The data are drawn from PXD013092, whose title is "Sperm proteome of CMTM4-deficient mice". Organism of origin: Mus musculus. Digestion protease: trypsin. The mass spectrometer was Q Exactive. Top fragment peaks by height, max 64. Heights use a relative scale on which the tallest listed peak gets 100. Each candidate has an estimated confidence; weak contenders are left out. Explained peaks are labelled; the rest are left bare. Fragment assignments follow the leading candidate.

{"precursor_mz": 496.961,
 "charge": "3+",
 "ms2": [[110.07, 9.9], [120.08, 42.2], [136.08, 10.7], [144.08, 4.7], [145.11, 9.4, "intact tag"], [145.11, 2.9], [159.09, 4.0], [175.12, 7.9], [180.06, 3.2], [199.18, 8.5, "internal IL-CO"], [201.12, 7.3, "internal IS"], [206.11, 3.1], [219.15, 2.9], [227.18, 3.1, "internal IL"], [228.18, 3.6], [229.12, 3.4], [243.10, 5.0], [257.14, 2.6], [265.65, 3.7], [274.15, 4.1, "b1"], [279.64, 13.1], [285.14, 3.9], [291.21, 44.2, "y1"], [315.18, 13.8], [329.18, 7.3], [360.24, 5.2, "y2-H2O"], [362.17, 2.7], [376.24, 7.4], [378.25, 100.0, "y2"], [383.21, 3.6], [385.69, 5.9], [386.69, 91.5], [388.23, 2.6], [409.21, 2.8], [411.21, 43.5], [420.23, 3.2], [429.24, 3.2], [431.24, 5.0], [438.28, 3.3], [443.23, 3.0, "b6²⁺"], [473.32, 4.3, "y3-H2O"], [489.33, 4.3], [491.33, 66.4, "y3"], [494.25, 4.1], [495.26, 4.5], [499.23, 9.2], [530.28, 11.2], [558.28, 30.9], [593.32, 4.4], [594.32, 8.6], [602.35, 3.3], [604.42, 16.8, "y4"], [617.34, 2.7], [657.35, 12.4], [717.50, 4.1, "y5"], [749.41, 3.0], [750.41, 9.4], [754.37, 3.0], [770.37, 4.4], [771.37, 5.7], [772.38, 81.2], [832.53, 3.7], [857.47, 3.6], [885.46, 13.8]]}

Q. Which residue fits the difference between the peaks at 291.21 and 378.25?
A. The residue matching the gap of 87.04 is serine (S), residue mass 87.03.

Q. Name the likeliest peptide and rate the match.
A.
#1 [iTRAQ4plex]-ENRMPILISK[iTRAQ4plex] [highly likely]

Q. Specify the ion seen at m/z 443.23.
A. m/z 443.23, ion b6²⁺, the first 6 residues (ENRMPI), charge 2+.

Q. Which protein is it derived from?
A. Beta-2-syntrophin (Sntb2, Q61235), residues 115 to 124.

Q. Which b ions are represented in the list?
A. b1 and b6.

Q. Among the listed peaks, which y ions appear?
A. y1, y2, y3, y4 and y5.